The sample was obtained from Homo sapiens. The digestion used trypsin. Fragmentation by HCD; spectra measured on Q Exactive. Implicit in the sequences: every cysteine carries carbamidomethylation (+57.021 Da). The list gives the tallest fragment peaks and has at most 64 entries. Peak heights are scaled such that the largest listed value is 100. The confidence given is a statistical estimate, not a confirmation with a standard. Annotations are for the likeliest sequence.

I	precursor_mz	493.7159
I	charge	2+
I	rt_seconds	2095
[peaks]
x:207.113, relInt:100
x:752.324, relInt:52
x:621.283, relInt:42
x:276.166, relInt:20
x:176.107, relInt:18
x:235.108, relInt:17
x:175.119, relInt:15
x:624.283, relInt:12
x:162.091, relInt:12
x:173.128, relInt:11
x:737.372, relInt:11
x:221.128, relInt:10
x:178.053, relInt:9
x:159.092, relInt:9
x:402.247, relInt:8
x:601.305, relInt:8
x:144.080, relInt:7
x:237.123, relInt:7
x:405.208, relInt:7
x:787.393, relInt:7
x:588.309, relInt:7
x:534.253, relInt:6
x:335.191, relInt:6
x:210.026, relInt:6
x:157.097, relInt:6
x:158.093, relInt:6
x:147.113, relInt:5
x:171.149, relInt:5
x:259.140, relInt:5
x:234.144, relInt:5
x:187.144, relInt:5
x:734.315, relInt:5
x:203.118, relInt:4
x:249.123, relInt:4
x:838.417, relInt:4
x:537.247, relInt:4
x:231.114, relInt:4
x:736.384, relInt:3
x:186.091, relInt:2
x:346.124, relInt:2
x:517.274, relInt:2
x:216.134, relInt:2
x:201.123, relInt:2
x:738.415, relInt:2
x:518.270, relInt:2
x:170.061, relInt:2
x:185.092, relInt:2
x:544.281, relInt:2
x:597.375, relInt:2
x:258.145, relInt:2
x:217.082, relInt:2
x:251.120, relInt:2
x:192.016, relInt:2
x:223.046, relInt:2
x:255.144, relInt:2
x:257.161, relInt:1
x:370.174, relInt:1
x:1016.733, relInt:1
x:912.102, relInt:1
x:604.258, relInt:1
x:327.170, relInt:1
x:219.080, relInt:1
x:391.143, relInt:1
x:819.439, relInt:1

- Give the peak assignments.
  175.119 -> y1 +R | 276.166 -> y2 +T | 405.208 -> y3 +E | 534.253 -> y4 +E | 621.283 -> y5 +S | 752.324 -> y6 +M | 235.108 -> b2 +SF | 158.093 -> y1-NH3 | 259.140 -> y2-NH3 | 604.258 -> y5-NH3 | 734.315 -> y6-H2O | 207.113 -> a2 | 217.082 -> internal SE | 219.080 -> internal MS | 346.124 -> internal SEE

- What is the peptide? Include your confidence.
  SFMSEETR, 99%